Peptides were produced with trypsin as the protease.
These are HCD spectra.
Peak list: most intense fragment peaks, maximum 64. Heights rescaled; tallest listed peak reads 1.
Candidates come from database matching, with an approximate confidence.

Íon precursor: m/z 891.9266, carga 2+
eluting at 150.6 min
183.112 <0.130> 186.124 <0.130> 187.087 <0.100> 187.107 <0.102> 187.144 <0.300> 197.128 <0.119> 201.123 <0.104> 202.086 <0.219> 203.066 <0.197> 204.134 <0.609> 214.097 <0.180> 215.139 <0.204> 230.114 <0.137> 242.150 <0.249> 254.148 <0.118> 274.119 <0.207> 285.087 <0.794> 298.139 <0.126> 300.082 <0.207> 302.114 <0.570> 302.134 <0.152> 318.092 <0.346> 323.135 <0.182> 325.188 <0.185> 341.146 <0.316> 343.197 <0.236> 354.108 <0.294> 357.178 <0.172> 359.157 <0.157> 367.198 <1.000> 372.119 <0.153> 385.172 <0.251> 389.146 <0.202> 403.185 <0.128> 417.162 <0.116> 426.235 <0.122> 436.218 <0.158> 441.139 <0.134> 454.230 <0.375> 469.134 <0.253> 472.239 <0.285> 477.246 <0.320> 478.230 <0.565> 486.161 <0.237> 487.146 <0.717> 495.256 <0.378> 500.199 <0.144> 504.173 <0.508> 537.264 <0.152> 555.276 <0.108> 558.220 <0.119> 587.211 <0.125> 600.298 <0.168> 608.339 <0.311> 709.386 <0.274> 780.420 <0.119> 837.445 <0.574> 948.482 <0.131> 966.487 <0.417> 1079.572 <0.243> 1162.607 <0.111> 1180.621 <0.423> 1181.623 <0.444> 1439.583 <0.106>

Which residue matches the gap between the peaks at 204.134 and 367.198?
Spacing 163.064 -> tyrosine (Y), residue mass 163.063.

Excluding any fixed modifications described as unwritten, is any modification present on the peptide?
None.

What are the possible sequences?
WDSDVTIEGATLQYGK
Confidence in the match: 99%
Runners-up: n/a

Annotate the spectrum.
y3+ (367.198); y2+ (204.134); y8+ (837.445); b2+ (302.114); y4-NH3+ (478.230); b4+ (504.173); y11+ isotope (1181.623); y11+ (1180.621); y9+ (966.487); y4+ (495.256); internal DSD (318.092); y4-H2O+ (477.246); y5+ (608.339); internal TI-CO (187.144); y6+ (709.386); internal LQ (242.150); y10+ (1079.572); b4-H2O+ (486.161); internal TLQ (343.197); internal DSD-H2O (300.082); a2+ (274.119); internal TI (215.139); b3+ (389.146); internal DS (203.066); internal TLQ-H2O (325.188); internal EGAT (359.157); internal SDV (302.134); internal GAT (230.114); y9-H2O+ (948.482); internal VT-H2O (183.112); y2-H2O+ (186.124); internal SDVT (403.185); y7+ (780.420); internal TI-H2O (197.128); internal DSDV (417.162); y11-H2O+ (1162.607); internal VT (201.123); y2-NH3+ (187.107)

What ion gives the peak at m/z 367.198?
mz=367.198; ion=y3+; description=the last 3 residues (YGK), charge 1+

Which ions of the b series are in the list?
b2, b3 and b4.

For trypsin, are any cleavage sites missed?
There are none.